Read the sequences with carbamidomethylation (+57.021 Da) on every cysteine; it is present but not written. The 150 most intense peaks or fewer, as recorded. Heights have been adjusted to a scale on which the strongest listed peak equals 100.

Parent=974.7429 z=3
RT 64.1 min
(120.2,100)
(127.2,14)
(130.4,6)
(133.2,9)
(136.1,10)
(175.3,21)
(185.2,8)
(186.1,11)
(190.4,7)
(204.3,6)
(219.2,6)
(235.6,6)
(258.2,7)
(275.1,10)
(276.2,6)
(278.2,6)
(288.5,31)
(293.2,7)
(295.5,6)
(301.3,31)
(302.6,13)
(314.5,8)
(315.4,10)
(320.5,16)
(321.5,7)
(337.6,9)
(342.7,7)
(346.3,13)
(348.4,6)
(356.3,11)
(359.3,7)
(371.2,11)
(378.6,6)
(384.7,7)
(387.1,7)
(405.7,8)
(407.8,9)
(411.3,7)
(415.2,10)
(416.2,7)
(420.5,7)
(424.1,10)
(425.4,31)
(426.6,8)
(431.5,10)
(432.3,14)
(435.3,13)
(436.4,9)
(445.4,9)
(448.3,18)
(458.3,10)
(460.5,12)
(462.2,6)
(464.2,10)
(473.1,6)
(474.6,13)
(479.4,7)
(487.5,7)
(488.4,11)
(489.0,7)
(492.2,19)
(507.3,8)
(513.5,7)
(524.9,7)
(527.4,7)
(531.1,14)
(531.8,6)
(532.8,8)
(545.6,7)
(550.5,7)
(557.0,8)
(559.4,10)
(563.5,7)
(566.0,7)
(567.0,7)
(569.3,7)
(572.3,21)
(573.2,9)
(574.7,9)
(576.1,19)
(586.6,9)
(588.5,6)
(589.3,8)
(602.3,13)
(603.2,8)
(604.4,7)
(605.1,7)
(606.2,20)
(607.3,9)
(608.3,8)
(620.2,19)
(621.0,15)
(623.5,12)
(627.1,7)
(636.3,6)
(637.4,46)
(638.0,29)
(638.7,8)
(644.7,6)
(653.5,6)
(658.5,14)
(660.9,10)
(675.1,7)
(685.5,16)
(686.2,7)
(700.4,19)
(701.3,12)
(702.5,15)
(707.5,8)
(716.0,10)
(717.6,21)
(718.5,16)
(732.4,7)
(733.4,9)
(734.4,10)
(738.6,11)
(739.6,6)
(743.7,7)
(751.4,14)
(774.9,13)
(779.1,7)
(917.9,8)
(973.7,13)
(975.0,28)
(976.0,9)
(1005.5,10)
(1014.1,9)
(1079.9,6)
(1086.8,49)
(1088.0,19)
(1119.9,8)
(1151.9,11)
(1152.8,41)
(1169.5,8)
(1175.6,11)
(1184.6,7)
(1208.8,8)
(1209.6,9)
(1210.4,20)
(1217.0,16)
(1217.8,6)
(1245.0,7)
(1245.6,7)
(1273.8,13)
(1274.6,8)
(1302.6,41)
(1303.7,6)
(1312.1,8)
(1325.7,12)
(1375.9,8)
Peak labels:
175.3 y1+
288.5 y2+
425.4 y3+
572.3 y4+
700.4 y5+
1273.8 y10+
637.4 y10++
717.6 y11++
774.9 y12++
1086.8 y17++
1375.9 y22++
435.3 b4+
492.2 b5+
620.2 b6+
751.4 b7+
1245.6 b11+
602.3 b6-H2O+
733.4 b7-H2O+
734.4 b7-NH3+
120.2 F immonium
136.1 Y immonium
573.2 y4+ iso1
1274.6 y10+ iso1
Best candidate: GDFN[+0.9840]GQMYETTEDCPSIM[+15.9949]EQFHLR - 95%
Mods: deamidation on N4 and oxidation on M18; Chemical formula: C123H180N32O45S3; Mass error: +4.3 ppm; Share of listed intensity explained: 28%; Bond coverage: 14 of 23; Taxon: Mus musculus; Measured neutral mass: 2921.207 Da; Residues the ladder does not order: G1-D2, F3-N4, Y8-T11, P15-E19

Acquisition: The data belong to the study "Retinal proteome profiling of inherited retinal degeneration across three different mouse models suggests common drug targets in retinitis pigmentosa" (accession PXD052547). Species of origin: Mus musculus. Proteolysis was carried out with trypsin. Mass spectrometer: Orbitrap Fusion Lumos. Fragmentation method: HCD. Fragment tolerance: 0.5 m/z.